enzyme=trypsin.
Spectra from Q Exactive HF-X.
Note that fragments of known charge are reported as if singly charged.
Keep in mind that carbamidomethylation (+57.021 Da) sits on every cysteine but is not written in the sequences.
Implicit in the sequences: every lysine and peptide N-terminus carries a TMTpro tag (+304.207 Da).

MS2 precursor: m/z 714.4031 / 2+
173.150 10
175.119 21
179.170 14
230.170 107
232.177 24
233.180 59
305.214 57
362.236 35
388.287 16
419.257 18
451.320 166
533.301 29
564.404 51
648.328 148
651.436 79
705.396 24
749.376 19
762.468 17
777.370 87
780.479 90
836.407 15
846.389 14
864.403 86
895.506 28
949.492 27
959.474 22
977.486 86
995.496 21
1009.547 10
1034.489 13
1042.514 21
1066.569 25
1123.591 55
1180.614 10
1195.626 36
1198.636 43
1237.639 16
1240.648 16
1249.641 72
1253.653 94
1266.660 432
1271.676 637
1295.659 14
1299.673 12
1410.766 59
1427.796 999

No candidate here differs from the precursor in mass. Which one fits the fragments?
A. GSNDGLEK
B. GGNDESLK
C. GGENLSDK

Choose B, GGNDESLK. Compare the matched b and y ions: 4 for A, 14 for B and 6 for C.

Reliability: 99%
Identified fragments:
* 305.21 = whole tag
* 362.24 = b1
* 419.26 = b2
* 451.32 = y1
* 533.30 = b3
* 564.40 = y2
* 648.33 = b4
* 651.44 = y3
* 705.40 = prec-H2O++
* 749.38 = a5
* 762.47 = y4-H2O
* 777.37 = b5
* 780.48 = y4
* 836.41 = a6
* 846.39 = b6-H2O
* 864.40 = b6
* 895.51 = y5
* 949.49 = a7
* 959.47 = b7-H2O
* 977.49 = b7
* 1009.55 = y6
* 1066.57 = y7
* 1427.80 = prec